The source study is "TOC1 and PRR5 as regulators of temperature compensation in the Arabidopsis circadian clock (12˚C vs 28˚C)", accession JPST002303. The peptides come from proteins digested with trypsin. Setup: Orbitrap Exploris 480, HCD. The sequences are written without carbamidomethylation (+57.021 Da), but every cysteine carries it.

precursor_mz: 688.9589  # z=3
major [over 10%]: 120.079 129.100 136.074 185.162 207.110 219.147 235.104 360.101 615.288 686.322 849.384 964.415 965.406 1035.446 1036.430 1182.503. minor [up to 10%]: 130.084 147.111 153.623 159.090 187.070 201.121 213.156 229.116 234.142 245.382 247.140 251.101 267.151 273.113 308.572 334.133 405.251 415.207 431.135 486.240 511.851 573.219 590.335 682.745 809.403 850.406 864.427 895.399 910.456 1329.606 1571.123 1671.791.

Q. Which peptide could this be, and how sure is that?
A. {"YAADEDAFFADYAEAHMK": 0.99}

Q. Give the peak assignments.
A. {"y1": 147.111, "y3": 415.207, "y4": 486.240, "y5": 615.288, "y6": 686.322, "y7": 849.384, "y8": 964.415, "y9": 1035.446, "y10": 1182.503, "y11": 1329.606, "b2": 235.104, "y1-18": 129.100, "y1-17": 130.084, "a2": 207.110, "int AD": 187.070, "int DED": 360.101, "int ADED": 431.135, "imm F": 120.079, "imm Y": 136.074}